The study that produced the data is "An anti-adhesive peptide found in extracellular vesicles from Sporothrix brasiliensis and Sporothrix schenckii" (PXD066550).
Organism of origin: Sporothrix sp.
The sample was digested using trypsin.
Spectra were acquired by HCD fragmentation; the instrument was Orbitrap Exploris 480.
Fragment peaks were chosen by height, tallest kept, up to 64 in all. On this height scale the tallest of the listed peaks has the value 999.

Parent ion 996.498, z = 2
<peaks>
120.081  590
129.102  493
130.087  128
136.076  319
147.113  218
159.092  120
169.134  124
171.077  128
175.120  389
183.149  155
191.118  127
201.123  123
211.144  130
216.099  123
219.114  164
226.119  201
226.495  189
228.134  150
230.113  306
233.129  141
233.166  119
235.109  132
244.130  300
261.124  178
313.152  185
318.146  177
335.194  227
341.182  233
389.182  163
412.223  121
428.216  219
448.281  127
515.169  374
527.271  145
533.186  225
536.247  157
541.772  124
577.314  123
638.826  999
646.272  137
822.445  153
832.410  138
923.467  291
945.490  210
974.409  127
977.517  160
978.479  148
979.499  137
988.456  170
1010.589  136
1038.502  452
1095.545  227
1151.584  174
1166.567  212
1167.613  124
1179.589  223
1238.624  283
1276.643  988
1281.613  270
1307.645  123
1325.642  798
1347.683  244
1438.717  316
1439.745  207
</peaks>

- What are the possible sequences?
  1. FATSFISSIDGTSTEISTK (confidence 99%)

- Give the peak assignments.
    1325.642 y13
  120.081 imm. F
  129.102 y1-H2O
  1038.502 y10
  1438.717 y14
  923.467 y9
  1238.624 y12
  335.194 y3
  147.113 y1
  1151.584 y11
  219.114 b2
  389.182 b4-H2O
  536.247 b5-H2O
  130.087 y1-NH3
  448.281 y4
  191.118 a2
  577.314 y5
  1307.645 y13-H2O

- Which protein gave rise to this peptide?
  Dynamin-related GTPase protein (DNM1, A0ABP0CWD4, Sporothrix eucalyptigena), residues 361 to 379; the same sequence is also encoded elsewhere (other genes: 1).